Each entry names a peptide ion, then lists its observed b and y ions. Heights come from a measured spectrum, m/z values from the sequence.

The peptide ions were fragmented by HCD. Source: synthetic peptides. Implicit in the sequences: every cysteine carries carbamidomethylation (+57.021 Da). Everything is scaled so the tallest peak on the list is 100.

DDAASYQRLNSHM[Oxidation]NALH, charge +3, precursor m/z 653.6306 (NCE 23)
"156.077","98" <y1+>
"231.061","66" <b2+>
"269.161","6" <y2+>
"302.098","89" <b3+>
"340.198","2" <y3+>
"369.671","7" <y6++>
"373.135","29" <b4+>
"413.187","7" <y7++>
"454.199","2" <b8++>
"454.241","3" <y4+>
"460.167","9" <b5+>
"470.209","3" <y8++>
"510.741","1" <b9++>
"526.751","2" <y9++>
"567.762","2" <b10++>
"601.276","8" <y5+>
"604.801","11" <y10++>
"611.278","2" <b11++>
"668.831","21" <y11++>
"679.808","7" <b12++>
"738.335","4" <y6+>
"750.362","33" <y12++>
"753.326","4" <b13++>
"793.878","100" <y13++>
"810.347","3" <b14++>
"825.367","3" <y7+>
"829.397","65" <y14++>
"845.866","21" <b15++>
"864.915","30" <y15++>
"902.408","48" <b16++>
"907.390","1" <b8+>
"922.429","2" <y16++>
"939.410","2" <y8+>
"1020.474","2" <b9+>
"1052.494","1" <y9+>
"1134.517","2" <b10+>
"1221.549","2" <b11+>

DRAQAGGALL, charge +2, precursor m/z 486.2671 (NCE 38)
"132.102","35" <y1+>
"245.186","19" <y2+>
"272.135","5" <b2+>
"300.148","3" <b6++>
"328.659","3" <b7++>
"343.172","3" <b3+>
"471.231","5" <b4+>
"542.268","4" <b5+>
"599.290","5" <b6+>
"656.311","64" <b7+>
"727.348","100" <b8+>
"840.432","16" <b9+>

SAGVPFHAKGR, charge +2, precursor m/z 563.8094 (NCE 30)
"159.076","7" <b2+>
"175.119","5" <y1+>
"216.098","39" <b3+>
"232.140","3" <y2+>
"284.669","6" <y5++>
"315.166","10" <b4+>
"358.204","3" <y6++>
"360.235","2" <y3+>
"406.730","69" <y7++>
"431.272","7" <y4+>
"456.264","4" <y8++>
"484.775","7" <y9++>
"520.293","3" <y10++>
"568.331","9" <y5+>
"715.400","5" <y6+>
"767.383","1" <b8+>
"812.453","100" <y7+>
"968.542","5" <y9+>

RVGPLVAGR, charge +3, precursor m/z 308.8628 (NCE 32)
"175.119","96" <y1+>
"232.140","13" <y2+>
"256.177","3" <b2+>
"303.178","56" <y3+>
"313.198","100" <b3+>
"402.246","30" <y4+>
"410.251","7" <b4+>
"515.330","4" <y5+>
"523.335","22" <b5+>

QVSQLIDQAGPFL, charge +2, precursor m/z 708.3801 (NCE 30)
"132.102","42" <y1+>
"228.134","18" <b2+>
"279.170","33" <y2+>
"315.166","16" <b3+>
"376.223","100" <y3+>
"433.245","58" <y4+>
"504.282","18" <y5+>
"556.309","40" <b5+>
"669.393","29" <b6+>
"784.420","15" <b7+>
"1040.537","30" <b10+>

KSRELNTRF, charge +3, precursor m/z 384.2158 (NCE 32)
"166.086","2" <y1+>
"216.134","1" <b2+>
"251.143","1" <b4++>
"307.685","1" <b5++>
"322.187","2" <y2+>
"390.206","3" <y6++>
"415.230","1" <b7++>
"423.235","6" <y3+>
"468.257","4" <y7++>
"501.278","1" <b4+>
"511.773","100" <y8++>
"537.278","11" <y4+>
"650.362","4" <y5+>
"779.405","6" <y6+>

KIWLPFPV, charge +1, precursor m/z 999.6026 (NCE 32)
"215.139","100" <y2+>
"428.266","13" <b3+>
"459.260","17" <y4+>
"541.350","37" <b4+>
"572.344","7" <y5+>
"785.471","11" <b6+>

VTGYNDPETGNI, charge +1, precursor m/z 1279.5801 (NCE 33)
"201.123","8" <b2+>
"246.145","8" <y2+>
"258.145","5" <b3+>
"303.166","2" <y3+>
"404.214","17" <y4+>
"421.208","5" <b4+>
"535.251","8" <b5+>
"630.309","100" <y6+>
"650.278","20" <b6+>
"745.336","5" <y7+>
"876.373","8" <b8+>
"977.421","4" <b9+>
"1148.485","2" <b11+>

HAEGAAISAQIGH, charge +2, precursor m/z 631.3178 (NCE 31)
"156.077","76" <y1+>
"209.103","100" <b2+>
"213.098","82" <y2+>
"269.124","1" <b6++>
"325.666","2" <b7++>
"326.182","30" <y3+>
"338.146","17" <b3+>
"369.182","3" <b8++>
"395.167","5" <b4+>
"404.701","2" <b9++>
"454.241","7" <y4+>
"466.204","17" <b5+>
"468.730","1" <b10++>
"525.272","9" <b11++>
"525.278","9" <y5+>
"537.242","22" <b6+>
"553.783","1" <b12++>
"612.310","23" <y6+>
"650.326","26" <b7+>
"725.394","10" <y7+>
"737.358","8" <b8+>
"796.431","10" <y8+>
"808.395","10" <b9+>
"867.468","4" <y9+>
"924.490","18" <y10+>
"936.453","27" <b10+>
"1049.537","16" <b11+>
"1053.532","29" <y11+>
"1106.559","20" <b12+>
"1124.569","18" <y12+>

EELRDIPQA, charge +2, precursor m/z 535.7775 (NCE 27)
"218.114","3" <y2+>
"259.092","3" <b2+>
"315.166","50" <y3+>
"322.156","1" <b5++>
"378.698","6" <b6++>
"427.224","14" <b7++>
"428.250","1" <y4+>
"491.254","7" <b8++>
"528.278","1" <b4+>
"643.305","13" <b5+>
"699.378","2" <y6+>
"756.389","100" <b6+>
"812.462","5" <y7+>
"853.441","2" <b7+>
"981.500","3" <b8+>